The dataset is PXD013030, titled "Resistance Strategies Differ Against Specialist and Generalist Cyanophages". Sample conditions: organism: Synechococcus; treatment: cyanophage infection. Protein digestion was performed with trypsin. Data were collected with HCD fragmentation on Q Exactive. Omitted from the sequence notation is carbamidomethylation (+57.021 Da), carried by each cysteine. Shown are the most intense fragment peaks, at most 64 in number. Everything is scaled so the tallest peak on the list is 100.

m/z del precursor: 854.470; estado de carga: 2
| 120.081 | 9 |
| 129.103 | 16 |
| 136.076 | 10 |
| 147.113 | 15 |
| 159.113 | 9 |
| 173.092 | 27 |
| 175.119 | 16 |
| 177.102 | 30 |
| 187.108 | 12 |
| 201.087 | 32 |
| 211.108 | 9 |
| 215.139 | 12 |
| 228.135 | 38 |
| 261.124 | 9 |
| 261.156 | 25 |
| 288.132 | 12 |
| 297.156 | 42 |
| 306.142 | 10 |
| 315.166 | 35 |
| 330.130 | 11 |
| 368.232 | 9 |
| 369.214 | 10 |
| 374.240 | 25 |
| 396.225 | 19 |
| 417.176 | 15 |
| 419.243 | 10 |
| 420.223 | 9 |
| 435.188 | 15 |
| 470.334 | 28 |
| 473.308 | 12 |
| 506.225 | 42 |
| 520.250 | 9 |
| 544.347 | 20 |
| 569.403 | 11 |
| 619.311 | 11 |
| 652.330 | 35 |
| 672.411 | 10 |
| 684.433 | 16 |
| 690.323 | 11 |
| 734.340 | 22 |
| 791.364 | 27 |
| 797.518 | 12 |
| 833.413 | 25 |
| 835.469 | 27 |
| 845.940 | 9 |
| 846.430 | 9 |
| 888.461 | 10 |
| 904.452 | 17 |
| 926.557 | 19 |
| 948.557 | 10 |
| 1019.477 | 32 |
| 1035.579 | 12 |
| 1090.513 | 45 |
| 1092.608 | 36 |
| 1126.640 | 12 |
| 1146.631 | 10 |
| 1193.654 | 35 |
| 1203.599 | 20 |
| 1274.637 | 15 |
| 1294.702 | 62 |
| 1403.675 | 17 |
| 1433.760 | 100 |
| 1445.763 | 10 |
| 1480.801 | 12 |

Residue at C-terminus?
K (lysine).

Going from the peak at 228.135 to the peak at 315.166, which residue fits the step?
The distance between the peaks is 87.031, which fits the residue mass of serine (S), 87.032.

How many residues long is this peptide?
Peptide length = 16 residues.

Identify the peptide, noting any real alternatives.
LNSVTTGSIYQAVINK
Conf.: 99%

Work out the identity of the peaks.
m/z 129.103: y1-18
m/z 136.076: imm. Y
m/z 147.113: y1
m/z 211.108: b2-17
m/z 228.135: b2
m/z 261.156: y2
m/z 297.156: b3-18
m/z 315.166: b3
m/z 374.240: y3
m/z 396.225: b4-18
m/z 473.308: y4
m/z 544.347: y5
m/z 672.411: y6
m/z 835.469: y7
m/z 948.557: y8
m/z 1035.579: y9
m/z 1092.608: y10
m/z 1193.654: y11
m/z 1294.702: y12
m/z 1480.801: y14

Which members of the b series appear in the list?
b2 and b3.

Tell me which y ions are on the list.
y1, y2, y3, y4, y5, y6, y7, y8, y9, y10, y11, y12 and y14.

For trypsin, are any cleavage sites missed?
Zero missed sites.